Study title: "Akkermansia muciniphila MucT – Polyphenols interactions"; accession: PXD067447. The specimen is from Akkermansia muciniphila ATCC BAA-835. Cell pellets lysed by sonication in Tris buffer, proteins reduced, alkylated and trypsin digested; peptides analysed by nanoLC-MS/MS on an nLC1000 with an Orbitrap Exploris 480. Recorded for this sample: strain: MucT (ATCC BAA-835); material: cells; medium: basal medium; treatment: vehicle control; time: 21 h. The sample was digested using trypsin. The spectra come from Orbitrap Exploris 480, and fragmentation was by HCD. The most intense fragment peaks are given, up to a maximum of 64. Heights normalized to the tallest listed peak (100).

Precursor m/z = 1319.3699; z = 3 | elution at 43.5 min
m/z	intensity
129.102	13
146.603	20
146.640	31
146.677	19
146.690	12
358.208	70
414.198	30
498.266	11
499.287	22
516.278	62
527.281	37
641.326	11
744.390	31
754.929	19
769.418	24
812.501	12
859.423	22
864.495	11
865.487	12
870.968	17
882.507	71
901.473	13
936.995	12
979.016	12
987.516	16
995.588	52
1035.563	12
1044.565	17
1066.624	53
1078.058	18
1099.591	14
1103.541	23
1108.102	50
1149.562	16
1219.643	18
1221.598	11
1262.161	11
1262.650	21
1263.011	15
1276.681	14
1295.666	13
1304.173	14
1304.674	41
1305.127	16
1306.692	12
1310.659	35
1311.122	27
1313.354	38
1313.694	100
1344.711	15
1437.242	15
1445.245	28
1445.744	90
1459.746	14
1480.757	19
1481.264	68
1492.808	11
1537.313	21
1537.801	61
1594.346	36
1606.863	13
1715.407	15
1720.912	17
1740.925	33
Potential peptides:
- AVENINKIIAPEISGHDATLQPAIDKIMIDLDGTPNK picked at isotope +1 | likely
- AVENINKIIAPEISGHDATLQ[+0.9840]PAIDKIMIDLDGTPNK | long shot
From protein: Enolase (eno, A0AAX0WI26)
Organism: Akkermansia muciniphila
Annotation for the first candidate: 129.10 is y1-H2O, 358.21 is y3, 414.20 is b4, 498.27 is y5-H2O, 499.29 is a5, 516.28 is y5, 527.28 is b5, 641.33 is b6, 744.39 is y7, 769.42 is b7, 859.42 is y8, 864.50 is b8-H2O, 865.49 is b8-NH3, 870.97 is y16²⁺, 882.51 is b8, 901.47 is b17²⁺, 937.00 is b18²⁺, 979.02 is b19-NH3²⁺, 987.52 is b19²⁺, 995.59 is b9, 1035.56 is b20-NH3²⁺, 1066.62 is b10, 1099.59 is b21-NH3²⁺, 1103.54 is y10, 1108.10 is b21²⁺, 1313.35 is parent-NH3³⁺, 1313.69 is parent-NH3³⁺ isotope, 1344.71 is y12, 1445.25 is y27²⁺, 1445.74 is y27²⁺ isotope, 1459.75 is y13, 1480.76 is y28²⁺, 1481.26 is y28²⁺ isotope, 1537.31 is y29²⁺, 1740.93 is y16